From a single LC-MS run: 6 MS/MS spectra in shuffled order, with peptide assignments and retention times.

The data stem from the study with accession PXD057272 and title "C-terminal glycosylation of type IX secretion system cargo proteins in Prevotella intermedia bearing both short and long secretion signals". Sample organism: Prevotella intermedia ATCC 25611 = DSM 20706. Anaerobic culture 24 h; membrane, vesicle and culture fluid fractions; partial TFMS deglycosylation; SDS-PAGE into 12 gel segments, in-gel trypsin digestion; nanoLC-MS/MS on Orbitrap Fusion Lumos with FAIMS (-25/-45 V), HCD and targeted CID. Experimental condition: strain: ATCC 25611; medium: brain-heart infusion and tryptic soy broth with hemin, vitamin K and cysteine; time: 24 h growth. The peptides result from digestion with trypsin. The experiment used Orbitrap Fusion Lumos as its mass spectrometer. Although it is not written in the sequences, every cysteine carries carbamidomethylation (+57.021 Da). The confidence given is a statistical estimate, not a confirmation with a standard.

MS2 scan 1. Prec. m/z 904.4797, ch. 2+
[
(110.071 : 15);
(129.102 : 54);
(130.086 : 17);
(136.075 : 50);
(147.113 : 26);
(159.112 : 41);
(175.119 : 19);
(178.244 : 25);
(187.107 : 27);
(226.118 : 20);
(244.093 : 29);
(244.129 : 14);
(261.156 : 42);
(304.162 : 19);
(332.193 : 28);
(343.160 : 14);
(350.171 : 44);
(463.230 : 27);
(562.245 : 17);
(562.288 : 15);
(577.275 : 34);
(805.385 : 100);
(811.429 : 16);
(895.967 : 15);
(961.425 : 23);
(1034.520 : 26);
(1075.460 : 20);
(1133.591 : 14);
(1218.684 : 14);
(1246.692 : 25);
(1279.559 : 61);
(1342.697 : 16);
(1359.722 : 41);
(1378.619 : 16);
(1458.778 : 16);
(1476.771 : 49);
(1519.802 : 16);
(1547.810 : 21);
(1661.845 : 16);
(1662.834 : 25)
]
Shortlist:
  SVYVSNIRDVLTEANK (99%)
Matched peaks: 129.10 [y1-H2O], 130.09 [y1-NH3], 136.08 [Imm-Y], 147.11 [y1], 159.11 [a2], 187.11 [b2], 244.13 [y2-NH3], 261.16 [y2], 332.19 [y3], 350.17 [b3], 562.29 [y5], 811.43 [y14++], 895.97 [p-NH3++], 1034.52 [b9], 1133.59 [b10], 1218.68 [a11], 1246.69 [b11], 1342.70 [y12-NH3], 1359.72 [y12], 1458.78 [y13], 1476.77 [b13], 1519.80 [a14], 1547.81 [b14], 1661.85 [b15]
Probable second peptide in the scan: ALQDVGFNGLNDEEER, 2+, precursor 903.42. Ions: 175.12 [y1], 304.16 [y2], 562.25 [y4], 961.43 [y8], 1075.46 [y9], 1279.56 [y11], 1378.62 [y12]
Elution time: 38.9 minutes

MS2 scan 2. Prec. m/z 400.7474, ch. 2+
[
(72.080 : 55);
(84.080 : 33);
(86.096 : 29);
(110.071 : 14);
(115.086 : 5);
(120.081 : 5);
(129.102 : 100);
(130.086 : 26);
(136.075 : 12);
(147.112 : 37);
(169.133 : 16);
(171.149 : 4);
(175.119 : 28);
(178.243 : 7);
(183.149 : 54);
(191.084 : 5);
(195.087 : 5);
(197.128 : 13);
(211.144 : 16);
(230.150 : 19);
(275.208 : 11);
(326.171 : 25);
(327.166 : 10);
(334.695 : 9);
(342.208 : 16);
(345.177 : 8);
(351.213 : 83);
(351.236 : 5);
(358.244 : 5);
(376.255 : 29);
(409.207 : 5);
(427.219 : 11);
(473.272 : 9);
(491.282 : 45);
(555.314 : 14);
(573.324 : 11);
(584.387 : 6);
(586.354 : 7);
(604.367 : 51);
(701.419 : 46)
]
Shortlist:
  VPIDTKK (99%)
Matched peaks: 72.08 [Imm-V], 84.08 [Imm-K-NH3], 86.10 [Imm-L/I], 129.10 [y1-H2O], 130.09 [y1-NH3], 147.11 [y1], 169.13 [a2], 183.15 [PI-CO internal], 197.13 [b2], 211.14 [PI internal], 230.15 [TK internal], 275.21 [y2], 326.17 [PID internal], 327.17 [DTK-H2O internal], 342.21 [y6-H2O++], 345.18 [DTK internal], 351.21 [y6++], 358.24 [y3-H2O], 376.26 [y3], 427.22 [PIDT internal], 473.27 [y4-H2O], 491.28 [y4], 555.31 [PIDTK internal], 586.35 [y5-H2O], 604.37 [y5], 701.42 [y6]
Elution time: 18.1 minutes

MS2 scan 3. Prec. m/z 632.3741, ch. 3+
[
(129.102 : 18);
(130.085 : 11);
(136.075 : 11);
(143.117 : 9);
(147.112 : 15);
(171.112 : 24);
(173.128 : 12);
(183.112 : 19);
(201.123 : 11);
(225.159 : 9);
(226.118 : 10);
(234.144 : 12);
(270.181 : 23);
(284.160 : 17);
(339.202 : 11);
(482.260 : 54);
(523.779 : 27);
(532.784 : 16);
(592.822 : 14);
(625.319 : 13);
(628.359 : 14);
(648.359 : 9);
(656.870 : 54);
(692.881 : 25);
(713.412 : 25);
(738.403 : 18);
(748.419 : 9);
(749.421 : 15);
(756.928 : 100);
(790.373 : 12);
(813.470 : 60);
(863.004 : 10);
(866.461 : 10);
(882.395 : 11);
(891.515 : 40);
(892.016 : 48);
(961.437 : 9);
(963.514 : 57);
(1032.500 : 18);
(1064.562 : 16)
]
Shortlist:
  IGVISIGPDREQTIIRK (99%)
Matched peaks: 129.10 [y1-H2O], 130.09 [y1-NH3], 143.12 [a2], 147.11 [y1], 171.11 [b2], 270.18 [b3], 628.36 [y10++], 648.36 [y11-NH3++], 656.87 [y11++], 713.41 [y12++], 748.42 [y13-NH3++], 756.93 [y13++], 813.47 [y14++], 863.00 [y15++], 891.52 [y16++], 892.02 [y16++ isotope]
Probable second peptide in the scan: VTTPQISEVYK, 2+, precursor 632.84. Ions: 201.12 [b2], 625.32 [y5], 738.40 [y6], 866.46 [y7], 963.51 [y8], 1064.56 [y9]
Elution time: 33.2 minutes

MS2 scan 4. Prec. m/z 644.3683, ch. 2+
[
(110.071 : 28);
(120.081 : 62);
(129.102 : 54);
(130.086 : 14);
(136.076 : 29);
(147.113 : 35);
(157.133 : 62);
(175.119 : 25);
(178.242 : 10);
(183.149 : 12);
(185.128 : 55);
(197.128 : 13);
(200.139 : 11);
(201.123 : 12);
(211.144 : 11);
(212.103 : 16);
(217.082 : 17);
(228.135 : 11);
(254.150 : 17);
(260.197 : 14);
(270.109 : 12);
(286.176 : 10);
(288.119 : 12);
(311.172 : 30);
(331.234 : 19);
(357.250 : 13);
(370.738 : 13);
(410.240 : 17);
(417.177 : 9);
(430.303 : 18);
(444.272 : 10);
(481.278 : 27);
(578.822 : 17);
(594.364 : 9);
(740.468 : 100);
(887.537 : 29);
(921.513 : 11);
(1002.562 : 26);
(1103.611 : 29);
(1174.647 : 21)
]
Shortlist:
  IATDFPNVVAIK (99%)
Matched peaks: 120.08 [Imm-F], 129.10 [y1-H2O], 130.09 [y1-NH3], 147.11 [y1], 157.13 [a2], 185.13 [b2], 212.10 [PN internal], 217.08 [TD internal], 260.20 [y2], 270.11 [ATD-H2O internal], 286.18 [b3], 288.12 [ATD internal], 311.17 [PNV internal], 331.23 [y3], 370.74 [y7++], 410.24 [PNVV internal], 430.30 [y4], 444.27 [y8++], 481.28 [PNVVA internal], 578.82 [y11-H2O++], 594.36 [PNVVAI internal], 740.47 [y7], 887.54 [y8], 1002.56 [y9], 1103.61 [y10], 1174.65 [y11]
Elution time: 44.3 minutes

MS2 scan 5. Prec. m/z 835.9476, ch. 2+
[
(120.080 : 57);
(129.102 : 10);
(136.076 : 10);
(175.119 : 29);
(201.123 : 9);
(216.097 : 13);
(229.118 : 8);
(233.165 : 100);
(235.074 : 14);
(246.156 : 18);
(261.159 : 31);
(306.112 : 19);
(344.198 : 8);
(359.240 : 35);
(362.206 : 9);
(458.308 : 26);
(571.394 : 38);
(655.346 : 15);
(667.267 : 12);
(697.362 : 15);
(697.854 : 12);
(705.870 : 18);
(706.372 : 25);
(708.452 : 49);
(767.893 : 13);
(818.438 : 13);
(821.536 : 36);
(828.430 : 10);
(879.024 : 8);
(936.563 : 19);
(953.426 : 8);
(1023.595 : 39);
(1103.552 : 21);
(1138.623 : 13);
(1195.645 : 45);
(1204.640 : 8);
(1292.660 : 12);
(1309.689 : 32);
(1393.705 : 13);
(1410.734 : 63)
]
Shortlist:
  FITNGDSDLHLVLAR (99%)
Matched peaks: 120.08 [Imm-F], 175.12 [y1], 201.12 [DL-CO internal], 216.10 [TN internal], 229.12 [DL internal], 233.17 [a2], 246.16 [y2], 261.16 [b2], 344.20 [b3-H2O], 359.24 [y3], 362.21 [b3], 458.31 [y4], 571.39 [y5], 655.35 [y12++], 697.36 [y13-NH3++], 705.87 [y13++], 706.37 [y13++ isotope], 708.45 [y6], 821.54 [y7], 936.56 [y8], 1023.60 [y9], 1138.62 [y10], 1195.65 [y11], 1292.66 [y12-NH3], 1309.69 [y12], 1393.71 [y13-NH3], 1410.73 [y13]
Elution time: 41.2 minutes

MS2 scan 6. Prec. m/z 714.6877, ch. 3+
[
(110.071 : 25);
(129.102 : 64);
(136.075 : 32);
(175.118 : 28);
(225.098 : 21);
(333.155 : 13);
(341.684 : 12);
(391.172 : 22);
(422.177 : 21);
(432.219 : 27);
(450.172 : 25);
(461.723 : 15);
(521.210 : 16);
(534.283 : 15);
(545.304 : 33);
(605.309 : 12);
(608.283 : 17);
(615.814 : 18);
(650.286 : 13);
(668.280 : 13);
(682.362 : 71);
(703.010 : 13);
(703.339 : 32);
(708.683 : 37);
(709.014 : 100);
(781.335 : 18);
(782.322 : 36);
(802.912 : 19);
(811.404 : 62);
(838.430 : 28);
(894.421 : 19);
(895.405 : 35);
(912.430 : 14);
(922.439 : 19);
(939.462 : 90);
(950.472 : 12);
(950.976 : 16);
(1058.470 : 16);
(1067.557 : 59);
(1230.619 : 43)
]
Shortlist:
  QNSHAFNIYKQEHIQER (99%)
Matched peaks: 110.07 [Imm-H], 136.08 [Imm-Y], 175.12 [y1], 225.10 [b2-H2O], 333.16 [AFN internal], 341.68 [y5++], 391.17 [b7-H2O++], 432.22 [y3], 450.17 [b4-NH3], 461.72 [y7-NH3++], 521.21 [b5-NH3], 534.28 [y8++], 545.30 [y4], 615.81 [y9++], 668.28 [b6-NH3], 682.36 [y5], 708.68 [p-H2O+++], 709.01 [p-NH3+++], 781.34 [b7-H2O], 782.32 [b7-NH3], 802.91 [y12++], 811.40 [y6], 838.43 [y13++], 894.42 [b8-H2O], 895.41 [b8-NH3], 912.43 [b8], 922.44 [y7-NH3], 939.46 [y7], 950.47 [y15++], 950.98 [y15++ isotope], 1058.47 [b9-NH3], 1067.56 [y8], 1230.62 [y9]
Elution time: 24.4 minutes